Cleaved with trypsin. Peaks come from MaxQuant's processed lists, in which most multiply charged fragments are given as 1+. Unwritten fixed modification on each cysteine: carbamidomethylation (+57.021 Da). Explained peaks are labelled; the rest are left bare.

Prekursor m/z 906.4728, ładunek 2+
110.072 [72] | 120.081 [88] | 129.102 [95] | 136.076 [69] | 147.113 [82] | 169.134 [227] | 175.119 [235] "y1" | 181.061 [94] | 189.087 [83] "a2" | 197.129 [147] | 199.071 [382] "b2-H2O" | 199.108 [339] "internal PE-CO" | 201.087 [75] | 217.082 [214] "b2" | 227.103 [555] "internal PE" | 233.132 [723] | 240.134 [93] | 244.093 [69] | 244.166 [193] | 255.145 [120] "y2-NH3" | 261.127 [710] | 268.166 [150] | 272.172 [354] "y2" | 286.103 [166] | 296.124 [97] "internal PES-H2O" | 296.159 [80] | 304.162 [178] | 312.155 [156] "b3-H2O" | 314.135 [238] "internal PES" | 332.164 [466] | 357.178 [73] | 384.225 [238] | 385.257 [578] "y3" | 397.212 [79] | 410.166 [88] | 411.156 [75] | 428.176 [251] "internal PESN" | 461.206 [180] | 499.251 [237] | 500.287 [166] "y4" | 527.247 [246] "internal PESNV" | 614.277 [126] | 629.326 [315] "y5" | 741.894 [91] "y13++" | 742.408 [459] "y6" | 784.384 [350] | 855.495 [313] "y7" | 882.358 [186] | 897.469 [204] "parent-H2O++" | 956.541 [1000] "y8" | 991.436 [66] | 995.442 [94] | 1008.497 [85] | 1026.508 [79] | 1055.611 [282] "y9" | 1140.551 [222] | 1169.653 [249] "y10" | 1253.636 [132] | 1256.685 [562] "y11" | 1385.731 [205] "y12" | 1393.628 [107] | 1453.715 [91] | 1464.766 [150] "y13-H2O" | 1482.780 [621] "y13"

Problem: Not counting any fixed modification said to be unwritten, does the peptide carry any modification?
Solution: No modification to report.

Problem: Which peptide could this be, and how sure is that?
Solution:
* ESLPESNVTLIEDLPR (near certain, 99%)

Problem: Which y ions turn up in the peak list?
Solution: y1, y2, y3, y4, y5, y6, y7, y8, y9, y10, y11, y12 and y13.

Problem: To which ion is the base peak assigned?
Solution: The signal at m/z 956.541 corresponds to y8, namely the last 8 residues (TLIEDLPR), charge 1+.

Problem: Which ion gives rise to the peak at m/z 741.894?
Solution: m/z 741.894: y13++, the last 13 residues (PESNVTLIEDLPR), charge 2+.

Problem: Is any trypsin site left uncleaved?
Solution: Zero.